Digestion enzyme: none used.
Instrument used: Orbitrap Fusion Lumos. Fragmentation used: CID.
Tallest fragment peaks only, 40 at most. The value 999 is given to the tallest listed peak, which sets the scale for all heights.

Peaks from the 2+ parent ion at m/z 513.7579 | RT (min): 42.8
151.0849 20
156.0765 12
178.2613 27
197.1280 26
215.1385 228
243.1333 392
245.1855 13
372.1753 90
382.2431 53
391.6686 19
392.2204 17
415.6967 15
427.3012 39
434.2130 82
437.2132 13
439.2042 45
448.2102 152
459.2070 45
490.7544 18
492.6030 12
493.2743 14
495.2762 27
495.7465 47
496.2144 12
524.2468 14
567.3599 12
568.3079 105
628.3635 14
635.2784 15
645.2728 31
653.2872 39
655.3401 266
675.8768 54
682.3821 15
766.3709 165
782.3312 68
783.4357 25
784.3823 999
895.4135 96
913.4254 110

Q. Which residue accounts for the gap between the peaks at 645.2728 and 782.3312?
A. The spacing comes out at 137.0584. That corresponds to histidine (H), residue mass 137.0589.

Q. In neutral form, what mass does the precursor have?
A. That works out to 1025.501 Da: (m/z − 1.00728) × 2.

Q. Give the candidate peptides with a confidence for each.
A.
1) IEESGEHII | confident

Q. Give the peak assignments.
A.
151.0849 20 ?
156.0765 12 ?
178.2613 27 ?
197.1280 26 ?
215.1385 228 a2+
243.1333 392 b2+
245.1855 13 y2+
372.1753 90 b3+
382.2431 53 y3+
391.6686 19 b7++
392.2204 17 ?
415.6967 15 ?
427.3012 39 ?
434.2130 82 ?
437.2132 13 int GEHI
439.2042 45 b8-H2O++
448.2102 152 b8++
459.2070 45 b4+
490.7544 18 ?
492.6030 12 ?
493.2743 14 y4-H2O+
495.2762 27 ?
495.7465 47 ?
496.2144 12 ?
524.2468 14 ?
567.3599 12 ?
568.3079 105 y5+
628.3635 14 ?
635.2784 15 ?
645.2728 31 b6+
653.2872 39 ?
655.3401 266 y6+
675.8768 54 ?
682.3821 15 ?
766.3709 165 y7-H2O+
782.3312 68 b7+
783.4357 25 ?
784.3823 999 y7+
895.4135 96 b8+
913.4254 110 y8+

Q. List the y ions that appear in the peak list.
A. y2, y3, y5, y6, y7 and y8.

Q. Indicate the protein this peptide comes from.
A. Elongation factor 2 (EEF2, P13639), residues 538 to 546.

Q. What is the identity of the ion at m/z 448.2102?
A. m/z 448.2102 is assigned as b8++, that is, the first 8 residues (IEESGEHI), charge 2+.

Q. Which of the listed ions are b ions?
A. b2, b3, b4, b6, b7 and b8.